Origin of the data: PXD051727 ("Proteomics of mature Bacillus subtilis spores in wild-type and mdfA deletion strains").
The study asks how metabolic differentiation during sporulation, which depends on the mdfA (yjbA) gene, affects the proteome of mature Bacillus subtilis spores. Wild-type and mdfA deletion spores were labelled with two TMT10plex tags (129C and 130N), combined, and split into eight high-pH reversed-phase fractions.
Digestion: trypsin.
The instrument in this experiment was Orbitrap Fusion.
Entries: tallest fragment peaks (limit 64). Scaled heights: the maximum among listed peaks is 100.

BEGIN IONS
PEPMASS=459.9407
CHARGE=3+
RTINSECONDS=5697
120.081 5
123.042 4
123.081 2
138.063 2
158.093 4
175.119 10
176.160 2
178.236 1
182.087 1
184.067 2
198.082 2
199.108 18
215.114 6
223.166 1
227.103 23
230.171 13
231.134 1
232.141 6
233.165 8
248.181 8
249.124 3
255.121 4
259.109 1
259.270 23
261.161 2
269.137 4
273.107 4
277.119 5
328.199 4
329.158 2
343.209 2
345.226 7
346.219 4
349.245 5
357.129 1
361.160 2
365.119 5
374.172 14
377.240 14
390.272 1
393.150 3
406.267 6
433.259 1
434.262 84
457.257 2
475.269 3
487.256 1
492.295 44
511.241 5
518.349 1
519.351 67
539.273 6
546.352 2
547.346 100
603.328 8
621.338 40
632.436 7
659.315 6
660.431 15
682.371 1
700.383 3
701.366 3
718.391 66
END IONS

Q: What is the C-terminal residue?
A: Arginine, i.e. R.

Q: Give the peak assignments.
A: 175.119: y1, 232.141: y2, 345.226: y3, 492.295: y4, 621.338: y5, 718.391: y6, 377.240: b1, 434.262: b2, 547.346: b3, 660.431: b4, 158.093: y1-NH3, 215.114: y2-NH3, 328.199: y3-NH3, 475.269: y4-NH3, 603.328: y5-H2O, 700.383: y6-H2O, 701.366: y6-NH3, 349.245: a1, 406.267: a2, 519.351: a3, 632.436: a4, 199.108: int PE-CO, 227.103: int PE, 233.165: int FI-CO, 249.124: int EF-CO, 259.109: int EF-H2O, 261.161: int FI, 277.119: int EF, 374.172: int PEF, 487.256: int IPEF, 120.081: immonium F, 230.171: tag ion

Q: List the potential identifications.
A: (+229.16)-FGLIPEFIGR (0.99)

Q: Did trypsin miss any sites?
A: None.

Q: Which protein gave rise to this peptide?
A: ATP-dependent Clp protease ATP-binding subunit ClpX (clpX, P50866), residues 292 to 301.